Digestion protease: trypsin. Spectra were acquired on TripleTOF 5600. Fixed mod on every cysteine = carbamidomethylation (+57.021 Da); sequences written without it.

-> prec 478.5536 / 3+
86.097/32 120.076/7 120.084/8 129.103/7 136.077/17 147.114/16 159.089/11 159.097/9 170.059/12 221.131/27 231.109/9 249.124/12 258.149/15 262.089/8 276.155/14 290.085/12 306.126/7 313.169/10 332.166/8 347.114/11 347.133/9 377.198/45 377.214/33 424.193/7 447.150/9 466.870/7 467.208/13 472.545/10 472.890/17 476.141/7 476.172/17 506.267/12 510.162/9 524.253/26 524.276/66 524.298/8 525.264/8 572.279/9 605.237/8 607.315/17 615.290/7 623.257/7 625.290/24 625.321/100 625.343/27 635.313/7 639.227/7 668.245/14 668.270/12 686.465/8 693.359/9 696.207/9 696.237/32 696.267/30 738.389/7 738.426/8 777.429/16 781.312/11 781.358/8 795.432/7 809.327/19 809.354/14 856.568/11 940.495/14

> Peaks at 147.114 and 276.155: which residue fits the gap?
The spacing of 129.041 matches glutamate (E), whose residue mass is 129.043.

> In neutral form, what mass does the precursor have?
1432.639 Da, obtained as 3 × (m/z − 1.00728).

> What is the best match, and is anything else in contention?
WCEYGLTFTEK
Certainty: 99%

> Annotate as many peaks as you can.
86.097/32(Imm-L/I) 120.076/7(n/a) 120.084/8(n/a) 129.103/7(y1-H2O) 136.077/17(Imm-Y) 147.114/16(y1) 159.089/11(Imm-W) 159.097/9(n/a) 170.059/12(n/a) 221.131/27(n/a) 231.109/9(n/a) 249.124/12(int(TF)) 258.149/15(y2-H2O) 262.089/8(n/a) 276.155/14(y2) 290.085/12(n/a) 306.126/7(n/a) 313.169/10(y5++) 332.166/8(n/a) 347.114/11(b2) 347.133/9(n/a) 377.198/45(y3) 377.214/33(n/a) 424.193/7(n/a) 447.150/9(n/a) 466.870/7(n/a) 467.208/13(n/a) 472.545/10(parent-H2O+++) 472.890/17(n/a) 476.141/7(n/a) 476.172/17(n/a) 506.267/12(y4-H2O) 510.162/9(n/a) 524.253/26(n/a) 524.276/66(y4) 524.298/8(n/a) 525.264/8(n/a) 572.279/9(n/a) 605.237/8(n/a) 607.315/17(y5-H2O) 615.290/7(y10-H2O++) 623.257/7(n/a) 625.290/24(n/a) 625.321/100(y5) 625.343/27(n/a) 635.313/7(n/a) 639.227/7(b4) 668.245/14(n/a) 668.270/12(n/a) 686.465/8(n/a) 693.359/9(n/a) 696.207/9(n/a) 696.237/32(b5) 696.267/30(n/a) 738.389/7(y6) 738.426/8(n/a) 777.429/16(y7-H2O) 781.312/11(n/a) 781.358/8(n/a) 795.432/7(y7) 809.327/19(b6) 809.354/14(n/a) 856.568/11(n/a) 940.495/14(y8-H2O)

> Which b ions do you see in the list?
b2, b4, b5 and b6.

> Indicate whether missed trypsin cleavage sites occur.
None.

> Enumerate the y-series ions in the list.
y1, y2, y3, y4, y5, y6 and y7.